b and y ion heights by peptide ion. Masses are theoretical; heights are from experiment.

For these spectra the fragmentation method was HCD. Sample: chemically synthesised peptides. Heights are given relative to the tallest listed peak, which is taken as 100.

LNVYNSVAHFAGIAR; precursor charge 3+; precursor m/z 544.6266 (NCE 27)
175.119 <2> y1; 228.134 <52> b2; 246.156 <2> y2; 327.203 <9> b3; 386.217 <6> y7++;
416.262 <5> y4; 421.735 <6> y8++; 471.269 <6> y9++; 487.299 <8> y5; 514.785 <16> y10++;
571.807 <54> y11++; 634.367 <13> y6; 653.339 <100> y12++; 693.862 <2> b13++; 702.873 <86> y13++;
759.894 <40> y14++; 771.426 <13> y7; 842.463 <17> y8; 941.532 <3> y9; 1028.564 <3> y10;
1142.607 <2> y11

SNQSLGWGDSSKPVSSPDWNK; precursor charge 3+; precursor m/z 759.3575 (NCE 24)
147.113 <3> y1; 202.082 <17> b2; 261.156 <3> y2; 330.141 <13> b3; 417.173 <10> b4;
447.235 <6> y3; 515.254 <9> y9++; 530.257 <7> b5; 579.301 <2> y10++; 587.278 <4> b6;
659.315 <6> y5; 666.333 <7> y12++; 723.847 <4> y13++; 746.347 <4> y6; 752.357 <45> y14++;
773.358 <4> b7; 833.379 <8> y7; 845.397 <23> y15++; 873.908 <100> y16++; 930.450 <35> y17++;
932.447 <2> y8; 973.966 <62> y18++; 1029.500 <35> y9; 1037.995 <20> y19++; 1331.659 <2> y12

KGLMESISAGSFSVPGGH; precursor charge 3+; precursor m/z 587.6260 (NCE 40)
156.077 <45> y1; 184.090 <3> y4++; 213.098 <15> y2; 270.120 <14> y3; 299.208 <2> b3;
367.172 <100> y4; 423.723 <1> b8++; 430.248 <3> b4; 466.241 <6> y5; 553.273 <6> y6;
559.291 <5> b5; 646.323 <12> b6; 700.341 <2> y7; 759.407 <6> b7; 846.439 <4> b8;
917.476 <2> b9; 974.498 <3> b10; 1061.530 <2> b11

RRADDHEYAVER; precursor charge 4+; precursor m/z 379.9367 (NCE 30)
157.108 <1> b2++; 175.119 <25> y1; 202.119 <1> y3++; 250.140 <11> b4++; 251.125 <14> b6+++;
294.139 <20> b7+++; 304.162 <26> y2; 307.654 <100> b5++; 348.493 <7> b8+++; 372.172 <2> b9+++;
376.183 <87> b6++; 403.230 <46> y3; 440.705 <58> b7++; 474.267 <73> y4; 499.274 <4> b4;
522.236 <10> b8++; 557.755 <6> b9++; 614.300 <14> b5; 637.330 <27> y5; 766.373 <4> y6

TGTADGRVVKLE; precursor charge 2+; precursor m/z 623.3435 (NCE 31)
148.060 <10> y1; 159.076 <19> b2; 260.124 <15> b3; 261.145 <36> y2; 331.161 <4> b4;
389.239 <23> y3; 400.753 <7> y7++; 446.188 <10> b5; 493.275 <23> b10++; 493.785 <11> y9++;
544.309 <23> y10++; 549.817 <100> b11++; 572.820 <19> y11++; 758.379 <12> b8; 800.499 <16> y7;
857.448 <52> b9; 915.526 <22> y8; 985.543 <50> b10; 986.563 <33> y9; 1087.611 <5> y10

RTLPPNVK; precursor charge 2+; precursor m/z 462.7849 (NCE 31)
147.113 <33> y1; 234.650 <20> b4++; 246.181 <17> y2; 258.156 <2> b2; 283.176 <13> b5++;
340.198 <4> b6++; 360.224 <3> y3; 371.240 <57> b3; 389.732 <2> b7++; 457.277 <7> y4;
468.293 <10> b4; 554.330 <17> y5; 565.346 <2> b5; 667.414 <2> y6; 679.389 <100> b6;
768.461 <2> y7; 778.457 <24> b7

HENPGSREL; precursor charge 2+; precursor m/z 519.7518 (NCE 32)
267.109 <61> b2; 268.117 <5> b5++; 329.680 <4> y6++; 381.152 <14> b3; 389.683 <3> b7++;
454.204 <4> b8++; 504.278 <2> y4; 561.299 <6> y5; 658.352 <71> y6; 772.395 <100> y7;
901.437 <65> y8

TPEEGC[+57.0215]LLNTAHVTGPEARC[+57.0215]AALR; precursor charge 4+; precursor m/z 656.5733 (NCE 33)
175.119 <22> y1; 199.108 <52> b2; 288.203 <1> y2; 328.150 <19> b3; 359.240 <2> y3;
409.227 <60> y7++; 430.277 <3> y4; 457.193 <9> b4; 479.918 <25> y13+++; 503.597 <4> y14+++;
514.214 <1> b5; 522.274 <7> y9++; 537.279 <7> y15+++; 550.785 <21> y10++; 575.293 <11> y16+++;
590.308 <6> y5; 601.309 <100> y11++; 612.988 <17> y17+++; 650.683 <14> y18+++; 650.843 <79> y12++;
662.304 <5> b12++; 674.245 <6> b6; 704.026 <7> y19+++; 711.838 <3> b13++; 719.373 <90> y13++;
723.034 <20> y20+++; 754.891 <41> y14++; 766.048 <16> y21+++; 787.329 <8> b7; 805.415 <36> y15++;
809.062 <8> y22+++; 817.446 <3> y7; 841.413 <5> y23+++; 862.436 <76> y16++; 900.413 <5> b8;
918.979 <43> y17++; 975.521 <15> y18++; 1014.456 <2> b9; 1055.536 <2> y19++; 1084.047 <6> y20++;
1097.504 <1> b20++; 1148.568 <2> y21++; 1168.542 <2> b22++; 1186.541 <2> b11; 1201.611 <1> y11

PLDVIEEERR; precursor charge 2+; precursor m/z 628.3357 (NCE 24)
175.119 <43> y1; 211.144 <6> b2; 326.171 <20> b3; 331.220 <85> y2; 425.239 <22> b4;
460.263 <10> y3; 465.754 <100> y7++; 523.267 <18> y8++; 538.324 <6> b5; 579.809 <6> y9++;
589.305 <25> y4; 667.366 <23> b6; 718.348 <10> y5; 796.409 <19> b7; 831.432 <10> y6;
925.451 <58> b8; 1081.552 <27> b9

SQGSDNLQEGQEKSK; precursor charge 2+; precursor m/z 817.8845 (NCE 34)
147.113 <15> y1; 216.098 <100> b2; 234.145 <61> y2; 273.119 <28> b3; 360.151 <7> b4;
362.240 <37> y3; 475.178 <12> b5; 491.282 <27> y4; 580.799 <13> y10++; 589.221 <7> b6;
619.341 <13> y5; 676.362 <94> y6; 701.316 <8> b13++; 702.305 <17> b7; 710.339 <30> y13++;
805.405 <80> y7; 933.464 <49> y8; 1046.548 <37> y9; 1160.591 <38> y10; 1275.618 <22> y11;
1362.650 <20> y12; 1419.671 <75> y13

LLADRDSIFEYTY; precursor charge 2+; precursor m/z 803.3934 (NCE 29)
182.081 <24> y1; 227.175 <13> b2; 283.129 <78> y2; 298.213 <1> b3; 386.203 <2> b7++;
442.745 <2> b8++; 446.192 <10> y3; 516.280 <6> b9++; 569.341 <2> b5; 575.235 <2> y4;
580.801 <23> b10++; 662.333 <4> b11++; 684.367 <4> b6; 712.856 <19> b12++; 722.303 <2> y5;
771.400 <10> b7; 884.484 <41> b8; 1031.552 <37> b9; 1160.595 <100> b10; 1193.547 <1> y9;
1308.574 <2> y10; 1323.658 <40> b11; 1379.611 <6> y11; 1424.706 <4> b12